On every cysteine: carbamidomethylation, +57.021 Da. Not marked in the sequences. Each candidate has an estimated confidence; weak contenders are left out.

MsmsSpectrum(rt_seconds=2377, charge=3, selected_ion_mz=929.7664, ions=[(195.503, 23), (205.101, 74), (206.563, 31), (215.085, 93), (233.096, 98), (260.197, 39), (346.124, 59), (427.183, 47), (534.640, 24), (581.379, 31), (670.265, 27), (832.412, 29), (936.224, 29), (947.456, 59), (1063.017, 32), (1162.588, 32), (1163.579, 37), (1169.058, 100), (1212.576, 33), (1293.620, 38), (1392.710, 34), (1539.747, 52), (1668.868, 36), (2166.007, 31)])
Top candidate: MTMSPDVDLEEFVMSKDELSGADIK - 90%
Molecular formula: C118H191N27O44S3
Matched intensity: 73%
Cleavages seen: 10 of 24
Measured neutral mass: 2786.277 Da
Stretches of unproven order: M1-T2, P5-D6, V7-E11, S15-K16, D17-D23, I24-K25
Fragment assignments: 1169.058 y21++; 233.096 b2; 215.085 b2-H2O; 205.101 a2; 346.124 b3-H2O; 947.456 y9; 1539.747 y14; 427.183 internal PDVD; 260.197 y2; 1293.620 y12; 1392.710 y13; 1212.576 y22++; 1063.017 y19++; 1162.588 y11

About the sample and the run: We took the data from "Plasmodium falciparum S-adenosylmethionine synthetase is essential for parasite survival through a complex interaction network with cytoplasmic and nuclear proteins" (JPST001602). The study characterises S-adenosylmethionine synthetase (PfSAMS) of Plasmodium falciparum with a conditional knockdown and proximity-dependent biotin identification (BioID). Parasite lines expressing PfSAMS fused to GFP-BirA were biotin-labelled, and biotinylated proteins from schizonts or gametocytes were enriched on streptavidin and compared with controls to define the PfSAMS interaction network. Experimental condition: organism: Plasmodium falciparum; strain: NF54; extract: streptavidin pull-down of biotinylated proteins; method: nanoLC-MS/MS Orbitrap Exploris 480 DDA positive mode. Protease: trypsin. Fragmented using HCD.